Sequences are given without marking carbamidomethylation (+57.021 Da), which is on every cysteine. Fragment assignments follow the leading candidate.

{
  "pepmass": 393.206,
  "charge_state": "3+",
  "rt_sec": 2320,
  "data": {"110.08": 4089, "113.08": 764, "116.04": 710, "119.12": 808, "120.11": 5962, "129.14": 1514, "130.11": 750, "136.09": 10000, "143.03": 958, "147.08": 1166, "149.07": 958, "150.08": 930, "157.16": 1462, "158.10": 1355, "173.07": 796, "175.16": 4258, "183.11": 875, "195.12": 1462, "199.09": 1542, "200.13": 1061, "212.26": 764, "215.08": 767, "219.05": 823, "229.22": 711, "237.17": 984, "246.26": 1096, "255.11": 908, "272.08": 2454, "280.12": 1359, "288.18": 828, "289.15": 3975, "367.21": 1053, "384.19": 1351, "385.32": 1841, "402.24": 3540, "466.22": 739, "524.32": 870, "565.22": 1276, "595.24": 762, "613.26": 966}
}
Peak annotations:
mz,ion
110.08,immonium H
120.11,immonium F
136.09,immonium Y
175.16,y1
219.05,a2
229.22,b2-H2O
272.08,y2-NH3 or b5++
289.15,y2
384.19,b3
402.24,y3
466.22,y8++
565.22,y4
595.24,b6-H2O
613.26,b6
Shortlist: {"FVHGTAYLNR": "99%"}
PTMs: none | Molecular formula: C54H80N16O14 | Calculated mass: 1176.6040 Da | Species: Prymnesium parvum | Neutral mass: 1176.596 Da | Stretches of unproven order: F1-V2, G4-A6

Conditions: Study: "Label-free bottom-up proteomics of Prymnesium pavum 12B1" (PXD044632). Sample source (organism): Prymnesium parvum. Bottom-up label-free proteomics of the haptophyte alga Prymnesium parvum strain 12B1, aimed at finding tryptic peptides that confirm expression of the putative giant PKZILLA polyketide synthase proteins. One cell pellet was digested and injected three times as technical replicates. Proteins were proteolysed with trypsin. The fragmentation method was HCD, and the measurements were made on Orbitrap Fusion. MS2 resolution: low (0.5 m/z tolerance).